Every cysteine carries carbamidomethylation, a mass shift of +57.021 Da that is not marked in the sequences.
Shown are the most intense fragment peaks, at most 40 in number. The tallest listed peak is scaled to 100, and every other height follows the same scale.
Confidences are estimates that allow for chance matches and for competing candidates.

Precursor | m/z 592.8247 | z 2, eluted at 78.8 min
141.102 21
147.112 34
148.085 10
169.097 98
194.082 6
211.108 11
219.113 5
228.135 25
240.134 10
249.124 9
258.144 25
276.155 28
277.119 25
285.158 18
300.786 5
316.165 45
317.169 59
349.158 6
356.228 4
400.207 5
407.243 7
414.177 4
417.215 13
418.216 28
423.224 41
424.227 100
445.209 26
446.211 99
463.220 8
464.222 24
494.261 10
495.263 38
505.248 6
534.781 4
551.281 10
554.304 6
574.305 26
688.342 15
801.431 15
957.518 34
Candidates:
  VQGVIHFEQK (prob. 0.98)
Chemical formula: C54H85N15O15
Theoretical neutral mass: 1183.6350 Da
Precursor error: -0.1 ppm
Intensity explained: 20%
Bond coverage: 6 of 9
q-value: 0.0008
Precursor neutral mass: 1183.635 Da
Order not shown by the fragments: V1-Q2, F7-Q9
Labelled peaks:
141.102 21 unassigned
147.112 34 y1
148.085 10 unassigned
169.097 98 unassigned
194.082 6 unassigned
211.108 11 b2-NH3
219.113 5 unassigned
228.135 25 b2
240.134 10 unassigned
249.124 9 unassigned
258.144 25 y2-NH3
276.155 28 unassigned
277.119 25 unassigned
285.158 18 b3
300.786 5 unassigned
316.165 45 unassigned
317.169 59 unassigned
349.158 6 unassigned
356.228 4 unassigned
400.207 5 unassigned
407.243 7 unassigned
414.177 4 unassigned
417.215 13 unassigned
418.216 28 unassigned
423.224 41 unassigned
424.227 100 unassigned
445.209 26 unassigned
446.211 99 unassigned
463.220 8 unassigned
464.222 24 unassigned
494.261 10 unassigned
495.263 38 unassigned
505.248 6 unassigned
534.781 4 y9-NH3++
551.281 10 y4
554.304 6 unassigned
574.305 26 unassigned
688.342 15 y5
801.431 15 y6
957.518 34 y8

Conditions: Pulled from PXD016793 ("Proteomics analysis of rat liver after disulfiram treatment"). Source species: Rattus norvegicus. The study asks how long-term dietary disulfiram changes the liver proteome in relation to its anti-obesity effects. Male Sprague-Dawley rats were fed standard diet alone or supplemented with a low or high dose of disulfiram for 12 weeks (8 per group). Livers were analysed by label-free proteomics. Sample details: strain: Sprague-Dawley; material: liver; treatment: disulfiram; dose: 100 mg/kg body weight; medium: standard diet; time: 12 weeks. For digestion, trypsin was used. Spectra were acquired by HCD fragmentation; the instrument was Q Exactive.